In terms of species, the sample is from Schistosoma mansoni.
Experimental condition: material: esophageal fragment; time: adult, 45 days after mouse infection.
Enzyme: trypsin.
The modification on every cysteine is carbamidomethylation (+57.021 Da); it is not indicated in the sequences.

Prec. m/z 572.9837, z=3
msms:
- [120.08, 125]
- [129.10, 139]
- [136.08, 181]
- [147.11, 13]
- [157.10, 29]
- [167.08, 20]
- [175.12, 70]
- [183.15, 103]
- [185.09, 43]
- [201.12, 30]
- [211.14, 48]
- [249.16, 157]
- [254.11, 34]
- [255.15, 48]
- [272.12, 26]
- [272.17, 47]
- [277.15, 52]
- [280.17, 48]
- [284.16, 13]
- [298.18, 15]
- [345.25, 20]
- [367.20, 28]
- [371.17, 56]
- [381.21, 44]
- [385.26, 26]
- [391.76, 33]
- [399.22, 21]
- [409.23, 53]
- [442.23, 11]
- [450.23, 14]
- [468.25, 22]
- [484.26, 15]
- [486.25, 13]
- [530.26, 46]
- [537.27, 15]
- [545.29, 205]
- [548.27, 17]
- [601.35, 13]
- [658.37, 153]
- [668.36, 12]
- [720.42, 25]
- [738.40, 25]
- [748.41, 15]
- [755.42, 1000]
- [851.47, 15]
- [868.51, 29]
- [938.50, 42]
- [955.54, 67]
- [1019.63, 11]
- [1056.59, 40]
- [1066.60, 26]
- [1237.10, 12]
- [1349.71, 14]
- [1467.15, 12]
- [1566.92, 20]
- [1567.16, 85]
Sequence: YISPSLTSLPLCLPR, high, 99%
Mods: only the fixed ones; Formula: C78H129N19O22S; Monoisotopic mass: 1715.9280 Da; Error: +0.7 ppm; Share of listed intensity explained: 78%; Bond coverage: 11 of 14; Taxon: Schistosoma mansoni; Measured neutral mass: 1715.929 Da; Residues the ladder does not order: Y1-I2, S3-S5
Marked peaks: y1 = 175.12, y2 = 272.17, y3 = 385.26, y4 = 545.29, y5 = 658.37, y6 = 755.42, y7 = 868.51, y8 = 955.54, y9 = 1056.59, b2 = 277.15, b5 = 548.27, y2-NH3 = 255.15, y6-NH3 = 738.40, y7-NH3 = 851.47, y8-NH3 = 938.50, b5-H2O = 530.26, a2 = 249.16, int. SP-CO = 157.10, int. SP-H2O = 167.08, int. LP-CO = 183.15, int. SP = 185.09, int. IS = 201.12, int. LP = 211.14, int. SPS-H2O = 254.11, int. SPS = 272.12, int. ISP-H2O = 280.17, int. ISP = 298.18, int. PLC = 371.17, int. PSLT = 399.22, int. LPLC = 484.26, int. PSLTS = 486.25, immonium Y = 136.08